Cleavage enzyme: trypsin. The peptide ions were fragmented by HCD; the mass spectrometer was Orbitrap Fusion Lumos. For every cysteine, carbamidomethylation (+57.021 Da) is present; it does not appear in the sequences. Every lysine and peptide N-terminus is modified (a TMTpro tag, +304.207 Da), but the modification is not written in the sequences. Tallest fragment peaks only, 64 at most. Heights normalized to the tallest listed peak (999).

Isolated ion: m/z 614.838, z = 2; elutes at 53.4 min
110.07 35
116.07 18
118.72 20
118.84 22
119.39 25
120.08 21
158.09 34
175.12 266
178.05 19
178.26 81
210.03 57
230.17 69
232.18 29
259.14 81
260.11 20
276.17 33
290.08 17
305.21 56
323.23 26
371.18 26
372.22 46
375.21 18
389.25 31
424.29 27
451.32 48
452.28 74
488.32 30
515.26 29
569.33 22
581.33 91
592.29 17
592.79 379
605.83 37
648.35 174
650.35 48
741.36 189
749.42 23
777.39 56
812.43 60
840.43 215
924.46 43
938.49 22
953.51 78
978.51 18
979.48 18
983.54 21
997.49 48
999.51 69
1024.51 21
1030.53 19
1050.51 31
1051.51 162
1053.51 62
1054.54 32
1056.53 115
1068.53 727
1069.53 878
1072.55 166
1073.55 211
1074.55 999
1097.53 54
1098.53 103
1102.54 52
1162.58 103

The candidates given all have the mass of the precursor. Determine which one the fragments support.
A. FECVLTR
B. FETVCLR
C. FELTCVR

Final answer: A, FECVLTR. b and y ions that find a matching peak: 11 for A, 6 for B and 6 for C.

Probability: 0.99
Matched peaks: 120.08 = imm. F, 158.09 = y1-NH3, 175.12 = y1, 259.14 = y2-NH3, 276.17 = y2, 305.21 = whole tag, 372.22 = y3-NH3, 389.25 = y3, 424.29 = a1, 452.28 = b1, 488.32 = y4, 581.33 = b2, 605.83 = parent-H2O++, 648.35 = y5, 741.36 = b3, 777.39 = y6, 812.43 = a4, 840.43 = b4, 953.51 = b5